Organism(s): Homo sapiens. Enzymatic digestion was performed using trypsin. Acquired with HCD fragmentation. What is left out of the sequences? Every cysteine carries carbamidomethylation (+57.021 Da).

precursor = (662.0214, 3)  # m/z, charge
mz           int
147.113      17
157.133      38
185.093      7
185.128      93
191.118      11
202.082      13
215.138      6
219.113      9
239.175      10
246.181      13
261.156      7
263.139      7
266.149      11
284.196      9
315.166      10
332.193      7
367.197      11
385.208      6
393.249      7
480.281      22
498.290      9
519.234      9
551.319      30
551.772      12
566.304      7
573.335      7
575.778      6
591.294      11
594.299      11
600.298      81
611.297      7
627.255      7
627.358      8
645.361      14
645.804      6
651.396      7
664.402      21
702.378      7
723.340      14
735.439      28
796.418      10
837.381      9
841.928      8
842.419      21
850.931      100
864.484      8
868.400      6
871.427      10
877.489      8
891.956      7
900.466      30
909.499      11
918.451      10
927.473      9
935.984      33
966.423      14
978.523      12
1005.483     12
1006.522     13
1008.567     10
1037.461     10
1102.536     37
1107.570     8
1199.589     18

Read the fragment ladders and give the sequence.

Given a precursor m/z of 662.0214 and a charge of 3+, the neutral mass equals 1983.042 Da.

We read the y series from the C-terminus, starting from water plus a proton (19.018):
y1 147.113: +128.095 = K
y2 246.181: +99.068 = V
y3 393.249: +147.068 = F
y4 480.281: +87.032 = S
y5 551.319: +71.038 = A
y6 664.402: +113.083 = L/I
y7 735.439: +71.037 = A
y8 864.484: +129.045 = E
y9 978.523: +114.039 = N
y10 1107.570: +129.047 = E
Interval from the last y ion to the full peptide (MH+): 876.48 = residues not identified by this step

The b-ion series, read from the N-terminus, with a start of 1.007 (one proton):
b2 185.128: +184.121 = possibly A + L/I
b3 284.196: +99.068 = V
b? 651.396: +367.200 = residues not identified by this step
b? 877.489: +226.093 = possibly E + P
b? 1006.522: +129.033 = E

Reading, N- to C-terminus: (184.121 Da)V(367.200 Da)(226.093 Da)ENEALASFVK (unresolved stretches are given as masses). L = Leu or Ile.

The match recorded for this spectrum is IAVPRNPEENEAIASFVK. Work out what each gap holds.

184.121 = IA (calculated 184.121)
367.200 = PRN (calculated 367.197)
226.093 = PE (calculated 226.095)
Its calculated mass is 1983.043 Da, and the precursor gives 1983.042.

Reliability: near certain
Annotated peaks:
  147.113 y1
  157.133 a2
  185.128 b2
  246.181 y2
  284.196 b3
  385.208 internal EAIA
  393.249 y3
  480.281 y4
  551.319 y5
  594.299 internal PRNPE
  651.396 b6
  664.402 y6
  723.340 internal PRNPEE
  735.439 y7
  841.928 y15-H2O 2+
  842.419 y15-NH3 2+
  850.931 y15 2+
  864.484 y8
  877.489 b8
  891.956 y16-NH3 2+
  900.466 y16 2+
  927.473 y17-NH3 2+
  935.984 y17 2+
  978.523 y9
  1006.522 b9
  1107.570 y10